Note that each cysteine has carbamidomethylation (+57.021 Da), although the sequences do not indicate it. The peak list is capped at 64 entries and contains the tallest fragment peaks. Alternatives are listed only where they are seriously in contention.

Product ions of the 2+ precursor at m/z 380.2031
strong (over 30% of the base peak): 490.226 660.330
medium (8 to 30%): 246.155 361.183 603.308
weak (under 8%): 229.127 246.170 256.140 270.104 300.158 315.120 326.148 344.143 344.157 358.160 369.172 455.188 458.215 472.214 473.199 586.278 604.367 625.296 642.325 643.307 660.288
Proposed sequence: VGIEDAR
Est. probability: 0.99
Calculated monoisotopic mass: 758.3923 Da
Cleavages seen: 5 of 6
From protein: Small ribosomal subunit protein uS13 (rpsM, B8H4F6)
Residues: 37-43
Organism: Caulobacter vibrioides
Observed mass: 758.392 Da
Assigned peaks:
| m/z | ion |
|---|---|
| 229.127 | y2-NH3 |
| 246.155 | y2 |
| 300.158 | internal GIE |
| 344.157 | y3-NH3 |
| 358.160 | internal IED |
| 361.183 | y3 |
| 472.214 | y4-H2O |
| 473.199 | y4-NH3 |
| 490.226 | y4 |
| 586.278 | y5-NH3 |
| 603.308 | y5 |
| 642.325 | y6-H2O |
| 643.307 | y6-NH3 |
| 660.330 | y6 |

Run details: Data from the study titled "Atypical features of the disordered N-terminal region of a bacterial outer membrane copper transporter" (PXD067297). Organism of origin: Caulobacter vibrioides NA1000. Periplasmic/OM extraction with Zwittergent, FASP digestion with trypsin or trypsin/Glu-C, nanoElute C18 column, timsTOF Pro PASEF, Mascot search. Conditions of this sample: strain: NA1000; medium: PYE. Protein digestion was performed with trypsin. Instrument of acquisition: timsTOF Pro.